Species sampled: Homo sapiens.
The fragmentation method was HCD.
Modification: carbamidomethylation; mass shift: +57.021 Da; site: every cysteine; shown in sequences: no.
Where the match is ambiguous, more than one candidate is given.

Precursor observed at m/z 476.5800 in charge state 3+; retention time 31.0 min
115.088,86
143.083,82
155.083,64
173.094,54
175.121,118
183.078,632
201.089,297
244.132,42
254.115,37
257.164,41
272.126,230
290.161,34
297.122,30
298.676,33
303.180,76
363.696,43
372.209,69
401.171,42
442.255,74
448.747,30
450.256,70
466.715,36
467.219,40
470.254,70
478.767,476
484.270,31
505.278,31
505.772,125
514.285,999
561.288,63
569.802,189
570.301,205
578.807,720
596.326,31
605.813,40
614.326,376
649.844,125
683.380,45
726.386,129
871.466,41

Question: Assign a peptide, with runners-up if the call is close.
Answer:
- (+42.01)-SAAEAGGVFHRARG	99%

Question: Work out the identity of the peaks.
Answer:
- int. AA-CO, 115.088
- int. AA, 143.083
- a2, 173.094
- b2-H2O, 183.078
- b2, 201.089
- a3, 244.132
- b3-H2O, 254.115
- b3, 272.126
- y5-NH3++, 290.161
- y5++, 298.676
- y3, 303.180
- y6-NH3++, 363.696
- y6++, 372.209
- b4, 401.171
- y4-NH3, 442.255
- y8++, 450.256
- y9-NH3++, 470.254
- y9++, 478.767
- y10-NH3++, 505.772
- y10++, 514.285
- y11-H2O++, 569.802
- y11-H2O++ isotope, 570.301
- y11++, 578.807
- y12-NH3++, 605.813
- y12++, 614.326
- y13++, 649.844
- y6-NH3, 726.386

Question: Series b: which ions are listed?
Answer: b2, b3 and b4.

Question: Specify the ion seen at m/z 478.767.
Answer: The ion at m/z 478.767 is y9++, corresponding to the last 9 residues (GGVFHRARG), charge 2+.